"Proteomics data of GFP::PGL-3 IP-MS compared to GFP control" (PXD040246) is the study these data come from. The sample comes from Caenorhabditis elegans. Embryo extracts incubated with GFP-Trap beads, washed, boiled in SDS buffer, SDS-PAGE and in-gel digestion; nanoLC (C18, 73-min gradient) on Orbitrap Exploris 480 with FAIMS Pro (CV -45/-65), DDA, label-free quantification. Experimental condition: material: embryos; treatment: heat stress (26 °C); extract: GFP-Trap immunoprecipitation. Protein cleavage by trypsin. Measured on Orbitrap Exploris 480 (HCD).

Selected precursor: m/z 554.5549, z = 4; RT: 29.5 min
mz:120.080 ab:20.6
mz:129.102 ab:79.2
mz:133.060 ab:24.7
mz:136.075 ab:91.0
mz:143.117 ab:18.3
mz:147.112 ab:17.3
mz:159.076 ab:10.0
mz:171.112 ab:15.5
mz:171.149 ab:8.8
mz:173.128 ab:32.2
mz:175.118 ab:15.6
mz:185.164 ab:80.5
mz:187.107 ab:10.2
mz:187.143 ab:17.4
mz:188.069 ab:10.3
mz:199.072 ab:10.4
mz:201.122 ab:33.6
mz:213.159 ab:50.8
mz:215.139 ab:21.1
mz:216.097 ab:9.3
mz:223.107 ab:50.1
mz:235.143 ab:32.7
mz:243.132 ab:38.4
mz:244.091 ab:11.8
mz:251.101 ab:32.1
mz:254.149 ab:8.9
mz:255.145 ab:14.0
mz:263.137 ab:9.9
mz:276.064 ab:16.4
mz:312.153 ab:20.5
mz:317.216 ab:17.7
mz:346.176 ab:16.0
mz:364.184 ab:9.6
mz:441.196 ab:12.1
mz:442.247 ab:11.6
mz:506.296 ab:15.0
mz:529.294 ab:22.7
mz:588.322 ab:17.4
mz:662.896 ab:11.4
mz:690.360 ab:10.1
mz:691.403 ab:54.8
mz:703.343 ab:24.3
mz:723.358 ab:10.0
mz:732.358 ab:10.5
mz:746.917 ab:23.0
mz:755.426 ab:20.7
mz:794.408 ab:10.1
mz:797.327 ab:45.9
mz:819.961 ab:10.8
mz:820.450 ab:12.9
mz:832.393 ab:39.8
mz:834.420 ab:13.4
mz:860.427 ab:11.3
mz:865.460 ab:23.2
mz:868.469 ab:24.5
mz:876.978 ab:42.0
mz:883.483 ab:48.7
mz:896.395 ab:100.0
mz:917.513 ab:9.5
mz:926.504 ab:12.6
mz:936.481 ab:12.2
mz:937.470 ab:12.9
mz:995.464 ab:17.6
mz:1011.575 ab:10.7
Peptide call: ISYVNEQGTIVKPEKPN(+0.98)GIK
Match confidence: 98%
PTMs: deamidation on N17 | Calculated mass: 2214.1896 Da | Precursor error: +0.4 ppm | Intensity explained: 42% | Bonds covered: 12 of 19 | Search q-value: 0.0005 | Organism: Caenorhabditis elegans
Peaks accounted for: 129.102 (y1-H2O), 136.075 (immonium Y), 147.112 (y1), 173.128 (a2), 201.122 (b2), 317.216 (y3), 346.176 (b3-H2O), 364.184 (b3), 442.247 (y8 2+), 506.296 (y9 2+), 529.294 (y5), 662.896 (y12 2+), 690.360 (b19 3+), 691.403 (y13 2+), 746.917 (y14-NH3 2+), 755.426 (y14 2+), 819.961 (y15 2+), 865.460 (y8-H2O), 868.469 (y16-NH3 2+), 876.978 (y16 2+), 883.483 (y8), 917.513 (y17-H2O 2+), 926.504 (y17 2+), 1011.575 (y9)